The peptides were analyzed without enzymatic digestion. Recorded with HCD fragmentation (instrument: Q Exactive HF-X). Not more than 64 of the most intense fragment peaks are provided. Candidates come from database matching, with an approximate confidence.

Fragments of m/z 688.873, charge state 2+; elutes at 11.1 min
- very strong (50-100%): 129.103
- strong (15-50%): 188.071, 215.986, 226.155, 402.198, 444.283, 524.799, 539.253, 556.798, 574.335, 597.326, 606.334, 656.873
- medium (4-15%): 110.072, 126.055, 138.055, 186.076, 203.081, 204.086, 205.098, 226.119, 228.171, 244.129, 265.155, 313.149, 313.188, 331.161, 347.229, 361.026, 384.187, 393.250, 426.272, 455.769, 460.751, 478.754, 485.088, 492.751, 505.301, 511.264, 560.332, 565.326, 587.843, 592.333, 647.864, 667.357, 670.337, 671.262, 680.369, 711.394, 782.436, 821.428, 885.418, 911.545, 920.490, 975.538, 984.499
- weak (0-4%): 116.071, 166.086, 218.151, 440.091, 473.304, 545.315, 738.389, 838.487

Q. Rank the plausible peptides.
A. SDKAHKAM[Oxidation]VKVF [near certain, 99%]

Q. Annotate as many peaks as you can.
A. 110.072 immonium H | 166.086 y1+ | 265.155 y2+ | 313.149 b3-H2O+ | 331.161 b3+ | 384.187 b4-H2O+ | 393.250 y3+ | 402.198 b4+ | 492.751 b9++ | 511.264 a5+ | 539.253 b5+ | 556.798 b10++ | 587.843 y10++ | 597.326 b11-H2O++ | 606.334 b11++ | 656.873 p-CH4SO++ | 667.357 b6+ | 738.389 b7+ | 821.428 b8-CH4SO+ | 838.487 y7+ | 885.418 b8+ | 911.545 y8-CH4SO+ | 920.490 b9-CH4SO+ | 975.538 y8+ | 984.499 b9+